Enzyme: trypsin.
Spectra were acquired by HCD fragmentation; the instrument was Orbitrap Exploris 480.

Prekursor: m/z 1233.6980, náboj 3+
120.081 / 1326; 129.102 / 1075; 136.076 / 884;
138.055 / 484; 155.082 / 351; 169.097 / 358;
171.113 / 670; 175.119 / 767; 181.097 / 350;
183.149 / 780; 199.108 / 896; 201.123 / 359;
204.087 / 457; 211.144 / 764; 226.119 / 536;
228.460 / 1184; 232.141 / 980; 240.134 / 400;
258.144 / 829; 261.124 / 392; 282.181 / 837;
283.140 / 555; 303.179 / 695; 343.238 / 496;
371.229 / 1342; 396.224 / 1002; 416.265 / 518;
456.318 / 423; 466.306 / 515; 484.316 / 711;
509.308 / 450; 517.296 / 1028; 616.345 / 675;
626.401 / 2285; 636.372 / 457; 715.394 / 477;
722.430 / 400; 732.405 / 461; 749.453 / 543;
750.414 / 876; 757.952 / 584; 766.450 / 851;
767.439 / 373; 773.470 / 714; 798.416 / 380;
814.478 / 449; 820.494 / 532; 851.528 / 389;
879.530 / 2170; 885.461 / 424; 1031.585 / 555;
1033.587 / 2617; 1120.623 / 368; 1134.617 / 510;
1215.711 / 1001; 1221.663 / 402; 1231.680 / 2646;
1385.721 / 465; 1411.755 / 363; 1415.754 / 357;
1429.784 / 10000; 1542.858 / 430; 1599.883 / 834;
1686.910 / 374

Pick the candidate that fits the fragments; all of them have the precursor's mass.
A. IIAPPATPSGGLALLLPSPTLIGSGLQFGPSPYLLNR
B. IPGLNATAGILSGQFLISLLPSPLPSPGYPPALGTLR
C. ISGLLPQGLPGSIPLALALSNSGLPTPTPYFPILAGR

Option: C; peptide: ISGLLPQGLPGSIPLALALSNSGLPTPTPYFPILAGR. b and y ions matched in the spectrum: 1 for A, 2 for B and 23 for C.

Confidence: high, 99%
Assignments: 175.119: y1 +R, 232.141: y2 +G, 303.179: y3 +A, 416.265: y4 +L, 626.401: y6 +PI, 773.470: y7 +F, 517.296: y9^2 +PY, 1134.617: y10 +T, 1231.680: y11 +P, 616.345: y11^2, 1429.784: y13 +PT, 715.394: y13^2, 1542.858: y14 +L, 1599.883: y15 +G, 1686.910: y16 +S, 201.123: b2 +IS, 258.144: b3 +G, 371.229: b4 +L, 484.316: b5 +L, 766.450: b8 +PQG, 879.530: b9 +L, 1033.587: b11 +PG, 1120.623: b12 +S, 1411.755: y13-H2O, 240.134: b3-H2O, 466.306: b5-H2O, 1215.711: b13-H2O, 456.318: a5, 155.082: int(PG), 171.113: int(GL), 181.097: int(PT-H2O), 183.149: int(LP-CO), 199.108: int(PT), 211.144: int(LP), 226.119: int(PQ), 261.124: int(PY), 282.181: int(PLA), 283.140: int(PQG), 396.224: int(LPQG), 120.081: immonium F, 136.076: immonium Y